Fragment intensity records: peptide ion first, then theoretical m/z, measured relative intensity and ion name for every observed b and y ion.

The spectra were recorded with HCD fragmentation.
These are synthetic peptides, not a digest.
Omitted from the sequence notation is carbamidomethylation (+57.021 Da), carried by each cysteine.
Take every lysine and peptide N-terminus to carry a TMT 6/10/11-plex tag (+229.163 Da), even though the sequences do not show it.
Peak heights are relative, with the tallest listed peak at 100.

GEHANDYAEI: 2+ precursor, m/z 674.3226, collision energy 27
261.145 = 3 <y2+>
332.182 = 2 <y3+>
369.690 = 4 <b5++>
416.234 = 2 <b2+>
427.204 = 39 <b6++>
495.245 = 12 <y4+>
508.735 = 49 <b7++>
544.254 = 78 <b8++>
553.293 = 5 <b3+>
608.775 = 100 <b9++>
624.330 = 6 <b4+>
738.373 = 3 <b5+>
853.400 = 6 <b6+>
1016.464 = 4 <b7+>
1087.501 = 6 <b8+>
1216.543 = 1 <b9+>

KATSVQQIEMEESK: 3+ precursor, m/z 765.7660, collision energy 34
294.218 = 1 <b1++>
329.736 = 2 <b2++>
376.276 = 11 <y1+>
380.260 = 5 <b3++>
423.776 = 14 <b4++>
463.308 = 24 <y2+>
473.310 = 16 <b5++>
537.340 = 49 <b6++>
592.350 = 25 <y3+>
601.369 = 100 <b7++>
657.911 = 30 <b8++>
721.393 = 23 <y4+>
722.432 = 41 <b9++>
759.513 = 2 <b3+>
787.952 = 5 <b10++>
846.545 = 4 <b4+>
852.433 = 26 <y5+>
916.995 = 3 <b12++>
945.613 = 6 <b5+>
981.476 = 24 <y6+>
1073.672 = 7 <b6+>
1094.560 = 8 <y7+>
1201.730 = 4 <b7+>
1222.619 = 3 <y8+>
1350.677 = 1 <y9+>

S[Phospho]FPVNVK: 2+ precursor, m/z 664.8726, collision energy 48
376.276 = 100 <y1+>
393.258 = 1 <y5++>
397.169 = 27 <b1+>
475.344 = 38 <y2+>
589.387 = 44 <y3+>
688.456 = 9 <y4+>
785.508 = 23 <y5+>
932.577 = 4 <y6+>